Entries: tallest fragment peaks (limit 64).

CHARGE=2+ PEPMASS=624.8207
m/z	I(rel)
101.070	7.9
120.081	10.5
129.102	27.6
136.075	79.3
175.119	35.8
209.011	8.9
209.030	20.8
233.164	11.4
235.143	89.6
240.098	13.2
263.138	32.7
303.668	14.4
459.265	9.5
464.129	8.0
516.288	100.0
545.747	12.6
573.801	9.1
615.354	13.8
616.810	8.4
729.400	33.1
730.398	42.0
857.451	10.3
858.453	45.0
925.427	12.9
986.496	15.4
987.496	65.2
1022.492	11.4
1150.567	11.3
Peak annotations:
* 516.288 = y5
* 235.143 = a2
* 136.075 = imm Y
* 175.119 = y1
* 729.400 = y7
* 263.138 = b2
* 986.496 = y9
* 615.354 = y6
* 857.451 = y8
* 459.265 = y4
* 101.070 = imm Q
Peptide matches:
1) VYEQNVGGQVR 99%
Chemical formula: C53H85N17O18
Precursor mass error: +0.8 ppm
Explained intensity: 56%
Cleavages seen: 7 of 10
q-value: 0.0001
Order not shown by the fragments: V1-Y2, G8-V10

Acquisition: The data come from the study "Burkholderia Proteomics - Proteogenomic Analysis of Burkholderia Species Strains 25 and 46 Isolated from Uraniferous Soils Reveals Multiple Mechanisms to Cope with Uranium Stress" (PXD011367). Sampled organism(s): Burkholderia sp. H5.7(2011). Experimental condition: strain: SRS-46; genome: SAMN08567954; material: cells; treatment: untreated (no uranium); dose: 0 µM uranium; time: 1 day; medium: 4 M medium with 0.04% yeast extract. Digestion protease: trypsin. Tandem mass spectra were obtained on Q Exactive.